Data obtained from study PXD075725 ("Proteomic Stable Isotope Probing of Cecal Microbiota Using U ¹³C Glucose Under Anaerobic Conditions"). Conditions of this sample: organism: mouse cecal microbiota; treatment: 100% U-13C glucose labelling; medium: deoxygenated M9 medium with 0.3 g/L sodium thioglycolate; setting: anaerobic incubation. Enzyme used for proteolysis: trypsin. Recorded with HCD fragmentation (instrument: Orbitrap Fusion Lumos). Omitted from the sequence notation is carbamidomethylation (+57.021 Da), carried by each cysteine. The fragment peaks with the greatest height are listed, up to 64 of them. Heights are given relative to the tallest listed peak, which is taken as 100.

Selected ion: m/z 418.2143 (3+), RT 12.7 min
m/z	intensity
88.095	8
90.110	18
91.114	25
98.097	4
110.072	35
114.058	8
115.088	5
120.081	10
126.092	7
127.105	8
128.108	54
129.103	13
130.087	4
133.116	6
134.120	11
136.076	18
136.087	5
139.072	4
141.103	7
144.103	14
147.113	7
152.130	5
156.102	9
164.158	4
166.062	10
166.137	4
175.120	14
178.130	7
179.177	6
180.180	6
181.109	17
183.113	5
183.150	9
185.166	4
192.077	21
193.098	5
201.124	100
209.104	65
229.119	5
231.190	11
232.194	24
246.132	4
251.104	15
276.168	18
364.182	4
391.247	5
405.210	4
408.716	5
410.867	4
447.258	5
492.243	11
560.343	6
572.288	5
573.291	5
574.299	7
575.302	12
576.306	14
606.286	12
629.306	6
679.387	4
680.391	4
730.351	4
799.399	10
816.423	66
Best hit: DIAHPINSETR
Posterior probability: 0.99
Not ruled out: none
Modifications: none
Molecular formula: C52H85N17O19
Mass error: +0.2 ppm
Backbone bonds with an ion: 7 of 10
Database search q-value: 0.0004
Measured neutral mass: 1251.621 Da
Residues the ladder does not order: D1-I2, A3-H4, P5-I6
Peak annotations: {"H immonium": 110.07, "y1": 175.12, "a2": 201.12, "b2": 229.12, "y2": 276.17, "y3": 405.21, "y7++": 408.72, "y4": 492.24, "y5": 606.29, "y7-NH3": 799.40, "y7": 816.42}